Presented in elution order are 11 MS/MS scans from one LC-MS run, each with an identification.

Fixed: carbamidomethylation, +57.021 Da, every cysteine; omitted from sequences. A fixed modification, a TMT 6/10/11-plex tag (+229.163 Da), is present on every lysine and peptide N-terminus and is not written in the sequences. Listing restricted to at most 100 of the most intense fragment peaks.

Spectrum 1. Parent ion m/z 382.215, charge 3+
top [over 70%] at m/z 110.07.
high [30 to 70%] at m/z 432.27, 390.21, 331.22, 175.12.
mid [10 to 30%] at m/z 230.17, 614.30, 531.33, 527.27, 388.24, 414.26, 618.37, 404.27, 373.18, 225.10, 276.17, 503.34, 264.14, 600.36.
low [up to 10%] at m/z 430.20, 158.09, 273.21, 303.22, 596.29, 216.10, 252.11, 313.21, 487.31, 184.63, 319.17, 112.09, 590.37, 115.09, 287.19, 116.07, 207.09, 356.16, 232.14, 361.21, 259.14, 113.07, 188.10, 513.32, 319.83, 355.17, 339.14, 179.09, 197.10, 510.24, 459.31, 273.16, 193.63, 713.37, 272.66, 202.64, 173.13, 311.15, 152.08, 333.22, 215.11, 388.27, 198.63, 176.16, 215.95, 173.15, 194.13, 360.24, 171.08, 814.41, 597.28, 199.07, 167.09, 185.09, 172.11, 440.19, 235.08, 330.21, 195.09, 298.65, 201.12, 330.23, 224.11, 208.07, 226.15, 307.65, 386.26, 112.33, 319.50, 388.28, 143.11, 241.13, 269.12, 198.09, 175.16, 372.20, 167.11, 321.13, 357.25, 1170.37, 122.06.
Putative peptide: TTVSHNTR
Match probability: 99%
Alternative assignments: none
Fragment annotation: immonium H (110.07) | immonium R-NH3 (112.09) | y(1)-NH3 (158.09) | int(TV-CO) (173.13) | y(1) (175.12) | int(NT-CO) (188.10) | int(SH-CO) (197.10) | int(NT-H2O) (198.09) | int(TV) (201.12) | int(SH-H2O) (207.09) | int(NT) (216.10) | int(HN-CO) (224.11) | int(SH) (225.10) | cleaved tag (230.17) | int(HN) (252.11) | y(2)-NH3 (259.14) | y(4)^2 (264.14) | y(2) (276.17) | y(5)-H2O^2 (298.65) | a(1) (303.22) | y(5)^2 (307.65) | int(SHN-H2O) (321.13) | b(1) (331.22) | int(SHN) (339.14) | y(3)-H2O (372.20) | y(3)-NH3 (373.18) | y(3) (390.21) | a(2) (404.27) | b(2)-H2O (414.26) | b(2) (432.27) | int(SHNT) (440.19) | a(3) (503.34) | y(4)-NH3 (510.24) | b(3)-H2O (513.32) | y(4) (527.27) | b(3) (531.33) | a(4) (590.37) | y(5)-H2O (596.29) | y(5)-NH3 (597.28) | b(4)-H2O (600.36) | y(5) (614.30) | b(4) (618.37) | y(6) (713.37)

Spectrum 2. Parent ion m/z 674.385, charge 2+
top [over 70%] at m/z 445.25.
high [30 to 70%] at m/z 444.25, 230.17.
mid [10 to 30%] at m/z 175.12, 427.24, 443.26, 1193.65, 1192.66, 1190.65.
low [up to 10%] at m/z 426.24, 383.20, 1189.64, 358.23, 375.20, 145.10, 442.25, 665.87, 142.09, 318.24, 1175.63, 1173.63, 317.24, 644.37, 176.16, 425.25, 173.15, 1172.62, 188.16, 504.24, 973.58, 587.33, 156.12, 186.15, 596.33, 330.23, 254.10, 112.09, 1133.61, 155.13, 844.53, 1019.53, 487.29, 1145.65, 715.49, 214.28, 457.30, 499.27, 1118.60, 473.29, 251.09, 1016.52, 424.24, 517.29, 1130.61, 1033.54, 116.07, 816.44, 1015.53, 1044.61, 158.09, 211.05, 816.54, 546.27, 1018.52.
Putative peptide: QKEEAER
Match probability: 90%
Alternative assignments: none
Fragment annotation: immonium R-NH3 (112.09) | y(1)-NH3 (158.09) | y(1) (175.12) | cleaved tag (230.17) | a(1) (330.23) | b(1) (358.23) | y(3) (375.20) | b(4)^2 (487.29) | y(4) (504.24) | b(6)^2 (587.33) | p-NH3^2 (665.87) | b(2) (715.49) | a(3) (816.54) | b(3) (844.53) | b(4) (973.58) | b(5) (1044.61)

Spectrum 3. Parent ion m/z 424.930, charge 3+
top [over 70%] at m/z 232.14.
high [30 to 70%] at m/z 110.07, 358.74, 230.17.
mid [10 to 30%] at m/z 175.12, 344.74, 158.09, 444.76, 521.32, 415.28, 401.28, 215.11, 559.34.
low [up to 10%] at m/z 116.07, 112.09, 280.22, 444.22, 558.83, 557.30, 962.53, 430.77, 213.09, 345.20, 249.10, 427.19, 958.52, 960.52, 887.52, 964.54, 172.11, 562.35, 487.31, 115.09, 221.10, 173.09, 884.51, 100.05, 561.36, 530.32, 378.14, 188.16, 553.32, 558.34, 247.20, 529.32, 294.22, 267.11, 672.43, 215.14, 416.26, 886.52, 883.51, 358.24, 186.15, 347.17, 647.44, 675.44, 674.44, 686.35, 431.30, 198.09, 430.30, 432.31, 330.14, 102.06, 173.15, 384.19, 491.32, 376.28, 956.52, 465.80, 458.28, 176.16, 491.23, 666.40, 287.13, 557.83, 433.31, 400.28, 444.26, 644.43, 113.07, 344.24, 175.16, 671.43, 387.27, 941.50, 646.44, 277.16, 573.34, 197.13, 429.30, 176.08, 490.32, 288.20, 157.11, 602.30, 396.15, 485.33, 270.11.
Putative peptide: KELPDGR
Match probability: 99%
Alternative assignments: none
Fragment annotation: immonium E (102.06) | immonium R-NH3 (112.09) | y(1)-H2O (157.11) | y(1)-NH3 (158.09) | y(1) (175.12) | y(2)-NH3 (215.11) | cleaved tag (230.17) | y(2) (232.14) | int(PDG) (270.11) | b(1)^2 (294.22) | y(3)-NH3 (330.14) | y(3) (347.17) | b(2)^2 (358.74) | b(3)^2 (415.28) | y(4)-NH3 (427.19) | y(4) (444.22) | b(5)^2 (521.32) | y(5) (557.30) | y(6) (686.35)

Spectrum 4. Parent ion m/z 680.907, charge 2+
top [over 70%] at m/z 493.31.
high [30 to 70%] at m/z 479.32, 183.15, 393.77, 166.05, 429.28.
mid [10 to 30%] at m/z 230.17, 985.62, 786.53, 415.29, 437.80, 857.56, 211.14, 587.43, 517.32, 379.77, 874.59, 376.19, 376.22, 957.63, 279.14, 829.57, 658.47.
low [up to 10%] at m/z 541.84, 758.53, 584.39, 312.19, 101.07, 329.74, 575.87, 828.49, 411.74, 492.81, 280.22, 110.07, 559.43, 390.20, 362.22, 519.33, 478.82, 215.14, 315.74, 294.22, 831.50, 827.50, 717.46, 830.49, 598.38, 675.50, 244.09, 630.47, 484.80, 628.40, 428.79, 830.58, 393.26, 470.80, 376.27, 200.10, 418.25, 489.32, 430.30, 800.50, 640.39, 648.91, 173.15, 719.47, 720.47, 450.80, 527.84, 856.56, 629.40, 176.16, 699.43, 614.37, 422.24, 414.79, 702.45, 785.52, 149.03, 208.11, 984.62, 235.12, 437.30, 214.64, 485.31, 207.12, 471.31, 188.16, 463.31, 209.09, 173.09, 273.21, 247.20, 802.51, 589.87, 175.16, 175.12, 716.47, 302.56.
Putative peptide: KAQAQPIM[Oxidation]
Match probability: 99%
Alternative assignments: none
Fragment annotation: immonium Q (101.07) | y(1) (166.05) | y(2)-CH4SO (215.14) | cleaved tag (230.17) | y(2) (279.14) | y(3)-CH4SO (312.19) | y(3) (376.19) | b(4)^2 (429.28) | b(5)-NH3^2 (484.80) | b(5)^2 (493.31) | b(6)^2 (541.84) | a(1) (559.43) | b(1) (587.43) | b(7)-NH3^2 (589.87) | b(7)^2 (598.38) | a(2) (630.47) | p-CH4SO^2 (648.91) | b(2) (658.47) | a(3) (758.53) | b(3) (786.53) | a(4) (829.57) | b(4) (857.56) | a(5) (957.63) | b(5) (985.62)

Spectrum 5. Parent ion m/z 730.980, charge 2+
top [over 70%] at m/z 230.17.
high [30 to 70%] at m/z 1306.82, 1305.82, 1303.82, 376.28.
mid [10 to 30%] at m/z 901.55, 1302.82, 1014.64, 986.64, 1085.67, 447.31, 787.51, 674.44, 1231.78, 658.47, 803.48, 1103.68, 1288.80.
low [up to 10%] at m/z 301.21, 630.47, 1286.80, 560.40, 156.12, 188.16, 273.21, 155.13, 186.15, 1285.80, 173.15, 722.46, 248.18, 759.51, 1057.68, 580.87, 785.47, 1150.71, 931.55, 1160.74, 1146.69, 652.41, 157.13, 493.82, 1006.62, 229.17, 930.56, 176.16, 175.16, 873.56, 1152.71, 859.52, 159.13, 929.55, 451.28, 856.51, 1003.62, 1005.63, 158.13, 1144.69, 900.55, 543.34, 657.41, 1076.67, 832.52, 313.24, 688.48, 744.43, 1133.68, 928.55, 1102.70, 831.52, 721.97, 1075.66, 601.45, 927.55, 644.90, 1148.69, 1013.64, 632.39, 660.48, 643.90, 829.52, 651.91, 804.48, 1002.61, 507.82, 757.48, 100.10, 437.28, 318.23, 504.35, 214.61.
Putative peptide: AKENLAK
Match probability: 99%
Alternative assignments: none
Fragment annotation: cleaved tag (230.17) | a(1) (273.21) | b(1) (301.21) | y(1) (376.28) | y(2) (447.31) | b(4)^2 (451.28) | b(5)^2 (507.82) | b(6)^2 (543.34) | y(3) (560.40) | y(6)^2 (580.87) | a(2) (630.47) | y(4)-NH3 (657.41) | b(2) (658.47) | y(4) (674.44) | p-H2O^2 (721.97) | p-NH3^2 (722.46) | a(3) (759.51) | y(5)-H2O (785.47) | b(3) (787.51) | y(5) (803.48) | a(4) (873.56) | b(4) (901.55) | a(5) (986.64) | b(5) (1014.64) | a(6) (1057.68) | b(6) (1085.67) | y(6) (1160.74)

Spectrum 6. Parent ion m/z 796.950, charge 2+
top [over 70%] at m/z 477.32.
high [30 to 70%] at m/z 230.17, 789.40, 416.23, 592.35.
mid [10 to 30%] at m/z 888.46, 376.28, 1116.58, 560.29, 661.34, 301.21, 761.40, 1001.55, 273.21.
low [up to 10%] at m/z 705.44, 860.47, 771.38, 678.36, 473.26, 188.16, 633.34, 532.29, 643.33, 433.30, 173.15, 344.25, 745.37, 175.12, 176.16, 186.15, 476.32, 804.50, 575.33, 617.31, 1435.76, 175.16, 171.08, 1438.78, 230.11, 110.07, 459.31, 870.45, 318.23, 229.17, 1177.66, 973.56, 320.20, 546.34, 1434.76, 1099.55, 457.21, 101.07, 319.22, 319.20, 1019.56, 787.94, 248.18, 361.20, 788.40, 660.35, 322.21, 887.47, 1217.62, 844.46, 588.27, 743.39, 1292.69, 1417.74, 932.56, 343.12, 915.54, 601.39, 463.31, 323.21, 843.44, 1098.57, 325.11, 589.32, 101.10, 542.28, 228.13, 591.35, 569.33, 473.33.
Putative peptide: ADGSTQVIDTK
Match probability: 99%
Alternative assignments: none
Fragment annotation: immonium Q (101.07) | int(QV) (228.13) | int(TQ) (230.11) | cleaved tag (230.17) | a(1) (273.21) | b(1) (301.21) | y(1) (376.28) | b(2) (416.23) | y(2)-H2O (459.31) | b(3) (473.26) | y(2) (477.32) | a(4) (532.29) | b(4)-H2O (542.28) | b(4) (560.29) | y(3)-NH3 (575.33) | y(3) (592.35) | a(5) (633.34) | b(5)-H2O (643.33) | b(5) (661.34) | y(4) (705.44) | a(6) (761.40) | b(6)-H2O (771.38) | p-H2O^2 (787.94) | b(6) (789.40) | y(5) (804.50) | a(7) (860.47) | b(7)-H2O (870.45) | b(7) (888.46) | y(6)-NH3 (915.54) | y(6) (932.56) | a(8) (973.56) | b(8) (1001.55) | b(9)-H2O (1098.57) | b(9)-NH3 (1099.55) | b(9) (1116.58) | y(9) (1177.66) | b(10) (1217.62) | y(10) (1292.69)

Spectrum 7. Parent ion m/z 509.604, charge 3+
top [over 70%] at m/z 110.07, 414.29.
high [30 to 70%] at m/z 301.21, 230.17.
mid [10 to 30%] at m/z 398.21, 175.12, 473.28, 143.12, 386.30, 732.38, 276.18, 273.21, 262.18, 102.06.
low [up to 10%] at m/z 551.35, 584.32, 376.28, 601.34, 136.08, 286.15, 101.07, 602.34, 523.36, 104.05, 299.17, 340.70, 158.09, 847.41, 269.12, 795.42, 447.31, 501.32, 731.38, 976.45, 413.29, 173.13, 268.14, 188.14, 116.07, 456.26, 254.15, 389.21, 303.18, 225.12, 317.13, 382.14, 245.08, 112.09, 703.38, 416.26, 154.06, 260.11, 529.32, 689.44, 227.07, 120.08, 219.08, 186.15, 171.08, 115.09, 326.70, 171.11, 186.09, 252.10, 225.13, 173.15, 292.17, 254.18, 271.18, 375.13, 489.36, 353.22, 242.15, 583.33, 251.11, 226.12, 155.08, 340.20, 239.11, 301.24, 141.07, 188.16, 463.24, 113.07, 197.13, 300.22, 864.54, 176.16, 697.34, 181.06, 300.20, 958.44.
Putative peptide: ALHEDMQGLQR
Match probability: 99%
Alternative assignments: none
Fragment annotation: immonium Q (101.07) | immonium E (102.06) | immonium M (104.05) | immonium H (110.07) | immonium R-NH3 (112.09) | int(GL-CO) (143.12) | y(1)-NH3 (158.09) | int(GL) (171.11) | y(1) (175.12) | int(QG) (186.09) | int(ED-H2O) (227.07) | cleaved tag (230.17) | int(LQ) (242.15) | int(ED) (245.08) | int(MQ) (260.11) | a(1) (273.21) | b(3)^2 (276.18) | y(2)-NH3 (286.15) | int(QGL) (299.17) | b(1) (301.21) | y(2) (303.18) | int(MQG) (317.13) | b(4)^2 (340.70) | int(DMQ) (375.13) | int(HED) (382.14) | a(2) (386.30) | b(5)-H2O^2 (389.21) | b(5)^2 (398.21) | b(2) (414.29) | y(3) (416.26) | y(4)-NH3 (456.26) | y(4) (473.28) | a(3) (523.36) | b(3) (551.35) | y(5)-NH3 (584.32) | y(5) (601.34) | y(6) (732.38) | b(5) (795.42) | y(7) (847.41) | y(8)-H2O (958.44) | y(8) (976.45)

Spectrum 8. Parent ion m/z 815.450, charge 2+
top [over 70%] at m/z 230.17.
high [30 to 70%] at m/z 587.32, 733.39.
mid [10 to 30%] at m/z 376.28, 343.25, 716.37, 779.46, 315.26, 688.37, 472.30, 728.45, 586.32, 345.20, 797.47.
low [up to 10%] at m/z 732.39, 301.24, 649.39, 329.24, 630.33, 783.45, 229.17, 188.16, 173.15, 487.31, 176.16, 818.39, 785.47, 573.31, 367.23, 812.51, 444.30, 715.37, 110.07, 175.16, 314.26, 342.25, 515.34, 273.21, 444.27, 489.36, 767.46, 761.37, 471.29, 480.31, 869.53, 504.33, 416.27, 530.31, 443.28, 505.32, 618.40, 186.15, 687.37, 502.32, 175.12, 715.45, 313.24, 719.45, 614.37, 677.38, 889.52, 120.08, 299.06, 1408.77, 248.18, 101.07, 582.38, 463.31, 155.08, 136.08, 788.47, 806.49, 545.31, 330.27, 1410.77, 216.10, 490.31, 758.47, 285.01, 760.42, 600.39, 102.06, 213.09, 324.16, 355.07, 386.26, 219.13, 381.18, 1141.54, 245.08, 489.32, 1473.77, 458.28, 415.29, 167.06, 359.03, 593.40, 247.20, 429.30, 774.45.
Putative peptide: DVEGMGPPEIK
Match probability: 90%
Alternative assignments: none
Fragment annotation: immonium E (102.06) | cleaved tag (230.17) | b(1) (345.20) | y(1) (376.28) | a(2) (416.27) | b(2) (444.27) | y(2) (489.36) | a(3) (545.31) | b(3) (573.31) | y(3)-H2O (600.39) | y(3) (618.40) | b(4) (630.33) | y(4) (715.45) | b(5) (761.37) | y(5) (812.51) | b(6) (818.39) | y(6) (869.53) | b(9) (1141.54)

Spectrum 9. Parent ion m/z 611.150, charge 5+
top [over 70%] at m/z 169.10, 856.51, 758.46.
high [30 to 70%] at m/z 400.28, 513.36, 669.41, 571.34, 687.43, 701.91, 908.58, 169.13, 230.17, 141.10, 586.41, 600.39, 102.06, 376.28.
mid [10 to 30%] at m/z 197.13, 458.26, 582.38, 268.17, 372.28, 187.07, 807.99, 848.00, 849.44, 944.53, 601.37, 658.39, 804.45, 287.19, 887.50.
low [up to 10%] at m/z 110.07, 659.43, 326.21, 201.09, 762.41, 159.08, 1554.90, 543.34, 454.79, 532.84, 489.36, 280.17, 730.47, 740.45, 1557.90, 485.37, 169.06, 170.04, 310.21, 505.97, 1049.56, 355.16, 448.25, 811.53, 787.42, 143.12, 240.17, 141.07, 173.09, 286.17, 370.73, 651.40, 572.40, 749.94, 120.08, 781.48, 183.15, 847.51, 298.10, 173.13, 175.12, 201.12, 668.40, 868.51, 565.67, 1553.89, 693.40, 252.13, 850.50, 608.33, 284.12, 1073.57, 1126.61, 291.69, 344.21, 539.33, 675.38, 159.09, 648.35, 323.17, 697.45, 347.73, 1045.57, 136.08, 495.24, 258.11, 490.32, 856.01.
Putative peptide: GLLSSAEGEPAVPVLSNHRPPQPLK
Match probability: 90%
Alternative assignments: none
Fragment annotation: immonium E (102.06) | immonium H (110.07) | int(SA-H2O) (141.07) | int(PA-CO) (141.10) | int(SA) (159.08) | int(EG-H2O) (169.06) | int(PA) (169.10) | int(VP-CO) (169.13) | int(AE-CO) (173.09) | int(LS-CO) (173.13) | int(EG) (187.07) | int(VP) (197.13) | int(AE) (201.09) | int(LS) (201.12) | cleaved tag (230.17) | int(AEG) (258.11) | int(PAV) (268.17) | int(GEP) (284.12) | b(1) (287.19) | int(PVL) (310.21) | int(PPQ) (323.17) | int(GEPA) (355.16) | a(2) (372.28) | y(1) (376.28) | b(2) (400.28) | y(6)^2 (454.79) | a(3) (485.37) | y(2) (489.36) | int(SNHR) (495.24) | y(11)^3 (505.97) | b(3) (513.36) | y(7)^2 (532.84) | y(13)^3 (571.34) | a(4) (572.40) | b(4)-H2O (582.38) | y(3) (586.41) | b(4) (600.39) | y(8)^2 (601.37) | int(PVLSNH) (648.35) | y(9)^2 (658.39) | a(5) (659.43) | b(5)-H2O (669.41) | b(5) (687.43) | y(10)-NH3^2 (693.40) | y(4)-NH3 (697.45) | y(10)^2 (701.91) | a(6) (730.47) | b(6)-H2O (740.45) | y(11)-NH3^2 (749.94) | b(6) (758.46) | y(12)^2 (807.99) | y(5) (811.53) | y(13)-H2O^2 (847.51) | y(13)-NH3^2 (848.00) | y(13)^2 (856.51) | b(7) (887.50) | y(6) (908.58) | b(8) (944.53) | a(9) (1045.57) | b(9) (1073.57)
Further peaks fit a co-eluting peptide: NNLPISISSNISVSR (3+), giving y(1) (175.12) | y(4) (448.25) | b(2) (458.26) | y(6) (675.38) | y(7) (762.41) | b(5) (781.48) | y(8) (849.44) | b(6) (868.51) | y(10) (1049.56)

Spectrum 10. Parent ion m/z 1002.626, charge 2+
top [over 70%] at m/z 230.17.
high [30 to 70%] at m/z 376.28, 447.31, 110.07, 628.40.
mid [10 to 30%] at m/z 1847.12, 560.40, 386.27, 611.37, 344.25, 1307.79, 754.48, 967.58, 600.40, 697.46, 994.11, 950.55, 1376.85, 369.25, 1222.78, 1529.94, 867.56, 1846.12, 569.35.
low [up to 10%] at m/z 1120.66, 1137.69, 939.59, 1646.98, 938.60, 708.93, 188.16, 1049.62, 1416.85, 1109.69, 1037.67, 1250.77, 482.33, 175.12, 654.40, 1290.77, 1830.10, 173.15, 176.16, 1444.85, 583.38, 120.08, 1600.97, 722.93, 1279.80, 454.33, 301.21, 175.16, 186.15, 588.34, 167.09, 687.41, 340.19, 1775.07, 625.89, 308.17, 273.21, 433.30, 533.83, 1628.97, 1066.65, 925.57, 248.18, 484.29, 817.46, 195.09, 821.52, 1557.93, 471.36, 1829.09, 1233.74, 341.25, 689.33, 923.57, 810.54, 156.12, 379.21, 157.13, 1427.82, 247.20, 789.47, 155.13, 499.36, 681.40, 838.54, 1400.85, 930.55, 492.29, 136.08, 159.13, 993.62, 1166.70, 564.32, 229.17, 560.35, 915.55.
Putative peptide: RIEPLEVALGHLAK
Match probability: 99%
Alternative assignments: none
Fragment annotation: immonium H (110.07) | int(GH-CO) (167.09) | int(GH) (195.09) | cleaved tag (230.17) | int(LGH) (308.17) | int(IEP) (340.19) | y(1) (376.28) | int(ALGH) (379.21) | b(1) (386.27) | y(2) (447.31) | a(2) (471.36) | b(2)-NH3 (482.33) | b(2) (499.36) | b(7)^2 (533.83) | b(8)-H2O^2 (560.35) | y(3) (560.40) | b(8)^2 (569.35) | a(3) (600.40) | b(3)-NH3 (611.37) | b(9)^2 (625.89) | b(3) (628.40) | b(10)^2 (654.40) | y(4) (697.46) | b(11)^2 (722.93) | y(5) (754.48) | a(5) (810.54) | b(5)-NH3 (821.52) | b(5) (838.54) | y(6) (867.56) | y(7) (938.60) | a(6) (939.59) | b(6)-NH3 (950.55) | b(6) (967.58) | p-H2O^2 (993.62) | p-NH3^2 (994.11) | y(8) (1037.67) | b(7)-NH3 (1049.62) | b(7) (1066.65) | a(8) (1109.69) | b(8)-NH3 (1120.66) | b(8) (1137.69) | y(9) (1166.70) | a(9) (1222.78) | b(9)-NH3 (1233.74) | b(9) (1250.77) | y(10) (1279.80) | b(10)-NH3 (1290.77) | b(10) (1307.79) | y(11) (1376.85) | a(11) (1416.85) | b(11)-NH3 (1427.82) | b(11) (1444.85) | a(12) (1529.94) | b(12) (1557.93) | y(13)-H2O (1600.97) | b(13) (1628.97)

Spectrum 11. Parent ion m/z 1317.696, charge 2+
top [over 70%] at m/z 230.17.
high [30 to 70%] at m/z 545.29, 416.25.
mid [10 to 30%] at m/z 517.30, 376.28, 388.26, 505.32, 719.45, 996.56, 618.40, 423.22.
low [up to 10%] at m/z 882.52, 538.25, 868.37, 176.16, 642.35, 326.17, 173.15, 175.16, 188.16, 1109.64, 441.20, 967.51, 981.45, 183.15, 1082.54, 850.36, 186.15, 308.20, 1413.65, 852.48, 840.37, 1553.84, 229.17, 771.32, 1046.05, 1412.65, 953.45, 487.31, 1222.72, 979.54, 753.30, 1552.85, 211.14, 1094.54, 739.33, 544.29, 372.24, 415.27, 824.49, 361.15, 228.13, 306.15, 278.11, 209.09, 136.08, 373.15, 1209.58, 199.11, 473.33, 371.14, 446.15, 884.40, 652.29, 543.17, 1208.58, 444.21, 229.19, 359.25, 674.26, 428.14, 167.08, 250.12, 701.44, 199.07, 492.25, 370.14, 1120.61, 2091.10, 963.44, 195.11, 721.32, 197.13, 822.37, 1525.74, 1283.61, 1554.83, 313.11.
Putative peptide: WEPPLDDGGSEIINYTLEK
Match probability: 99%
Alternative assignments: none
Fragment annotation: immonium Y (136.08) | int(PL-CO) (183.15) | int(PP) (195.11) | int(PL) (211.14) | int(IN) (228.13) | cleaved tag (230.17) | int(NY-CO) (250.12) | int(NY) (278.11) | int(PPL) (308.20) | int(PLD) (326.17) | y(1)-NH3 (359.25) | y(1) (376.28) | a(1) (388.26) | b(1) (416.25) | int(PPLD) (423.22) | int(PLDD) (441.20) | y(2)-H2O (487.31) | int(INYT) (492.25) | y(2) (505.32) | a(2) (517.30) | int(PPLDD) (538.25) | b(2) (545.29) | y(3) (618.40) | b(3) (642.35) | y(4)-H2O (701.44) | y(4) (719.45) | a(5) (824.49) | b(5) (852.48) | y(5) (882.52) | b(6) (967.51) | y(6)-NH3 (979.54) | y(6) (996.56) | b(7) (1082.54) | y(7) (1109.64) | y(8) (1222.72) | b(10) (1283.61) | b(11) (1412.65) | b(11) 13C (1413.65) | b(12) (1525.74) | y(12) (1552.85) | y(12) 13C (1553.84)

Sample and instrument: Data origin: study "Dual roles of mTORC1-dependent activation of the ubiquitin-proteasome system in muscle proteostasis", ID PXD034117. The sample was prepared from Mus musculus. The digest was prepared with trypsin. Spectrometer: Q Exactive HF.